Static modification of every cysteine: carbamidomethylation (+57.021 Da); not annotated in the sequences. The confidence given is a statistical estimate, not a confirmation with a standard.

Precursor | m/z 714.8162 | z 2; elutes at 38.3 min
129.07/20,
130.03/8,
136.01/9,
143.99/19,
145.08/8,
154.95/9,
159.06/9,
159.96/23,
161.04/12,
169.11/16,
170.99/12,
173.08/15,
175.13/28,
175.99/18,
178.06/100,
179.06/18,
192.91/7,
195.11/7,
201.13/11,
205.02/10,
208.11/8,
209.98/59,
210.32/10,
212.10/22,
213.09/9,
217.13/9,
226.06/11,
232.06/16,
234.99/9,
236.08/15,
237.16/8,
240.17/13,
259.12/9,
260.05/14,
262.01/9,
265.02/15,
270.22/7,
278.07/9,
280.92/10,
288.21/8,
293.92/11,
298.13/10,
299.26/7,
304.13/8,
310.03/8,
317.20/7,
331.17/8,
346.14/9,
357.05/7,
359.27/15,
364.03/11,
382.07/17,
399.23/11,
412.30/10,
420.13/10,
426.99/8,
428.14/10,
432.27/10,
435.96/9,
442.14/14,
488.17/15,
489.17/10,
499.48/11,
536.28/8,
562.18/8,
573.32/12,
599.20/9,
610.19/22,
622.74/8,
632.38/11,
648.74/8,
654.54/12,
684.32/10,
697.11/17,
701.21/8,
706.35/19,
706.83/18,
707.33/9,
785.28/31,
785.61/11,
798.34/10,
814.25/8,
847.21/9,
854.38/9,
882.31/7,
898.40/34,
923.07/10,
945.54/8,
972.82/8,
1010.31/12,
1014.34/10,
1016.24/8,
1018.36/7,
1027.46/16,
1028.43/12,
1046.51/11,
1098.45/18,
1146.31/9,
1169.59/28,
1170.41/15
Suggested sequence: VCAAELGETCYR
Estimated confidence: 90%
Runners-up: -
Elemental formula: C58H93N17O21S2; Precursor error: +0.4 ppm; Bond coverage: 7 of 11; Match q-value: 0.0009; Neutral mass: 1427.618 Da; Residues whose order the peaks leave open: V1-C2, G7-E8, T9-Y11
Ions assigned: 136.01 Imm-Y | 175.13 y1 | 232.06 a2 | 260.05 b2 | 331.17 b3 | 599.20 y4 | 785.28 y6 | 898.40 y7 | 1027.46 y8 | 1028.43 y8 13C | 1098.45 y9 | 1169.59 y10 | 1170.41 y10 13C

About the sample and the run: The peptides come from proteins digested with trypsin. MS2 fragmentation method: HCD. MS2 resolution: low (0.5 m/z tolerance).